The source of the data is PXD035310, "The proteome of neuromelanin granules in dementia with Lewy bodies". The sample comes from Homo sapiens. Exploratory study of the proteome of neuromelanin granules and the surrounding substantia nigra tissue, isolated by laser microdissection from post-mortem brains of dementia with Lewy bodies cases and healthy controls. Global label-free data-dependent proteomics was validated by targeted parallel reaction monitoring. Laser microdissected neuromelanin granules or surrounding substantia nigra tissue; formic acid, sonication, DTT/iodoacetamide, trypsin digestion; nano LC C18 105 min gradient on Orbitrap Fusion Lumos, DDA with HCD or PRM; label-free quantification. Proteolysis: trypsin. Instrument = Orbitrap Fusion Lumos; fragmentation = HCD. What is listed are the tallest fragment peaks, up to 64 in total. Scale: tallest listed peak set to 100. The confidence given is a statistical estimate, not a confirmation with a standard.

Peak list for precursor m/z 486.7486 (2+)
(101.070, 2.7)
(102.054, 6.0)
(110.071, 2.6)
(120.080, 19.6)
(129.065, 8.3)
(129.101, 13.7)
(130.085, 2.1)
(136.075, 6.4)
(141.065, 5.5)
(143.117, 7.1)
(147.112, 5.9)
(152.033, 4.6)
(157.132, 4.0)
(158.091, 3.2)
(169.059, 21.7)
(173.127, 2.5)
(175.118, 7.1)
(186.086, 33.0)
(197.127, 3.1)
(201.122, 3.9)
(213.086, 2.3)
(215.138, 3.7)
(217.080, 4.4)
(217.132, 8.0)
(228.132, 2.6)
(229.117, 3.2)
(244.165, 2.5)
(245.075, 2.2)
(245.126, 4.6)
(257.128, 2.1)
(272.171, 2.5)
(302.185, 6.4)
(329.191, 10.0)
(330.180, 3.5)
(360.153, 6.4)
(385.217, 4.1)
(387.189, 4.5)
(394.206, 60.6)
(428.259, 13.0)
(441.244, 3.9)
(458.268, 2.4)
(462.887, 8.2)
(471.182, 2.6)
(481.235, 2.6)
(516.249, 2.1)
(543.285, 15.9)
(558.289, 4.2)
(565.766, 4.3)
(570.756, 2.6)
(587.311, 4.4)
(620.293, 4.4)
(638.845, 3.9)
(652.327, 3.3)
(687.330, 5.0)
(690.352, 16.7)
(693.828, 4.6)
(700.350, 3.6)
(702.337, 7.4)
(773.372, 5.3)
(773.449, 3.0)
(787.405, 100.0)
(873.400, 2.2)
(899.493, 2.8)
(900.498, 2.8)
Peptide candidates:
1. GQPFDVGPR (99%)
Mods: none; Elemental formula: C43H65N13O13; Calculated mass: 971.4825 Da; Precursor mass error: +0.2 ppm; Species: Homo sapiens; Order not fixed by the main ion series: G1-Q2
Assigned peaks:
175.118	y1
272.171	y2
329.191	y3
428.259	y4
543.285	y5
690.352	y6
787.405	y7
394.206	y7^2+
186.086	b2
169.059	b2-NH3
158.091	a2
217.132	int PF-CO
245.126	int PF
360.153	int PFD
101.070	immonium Q
120.080	immonium F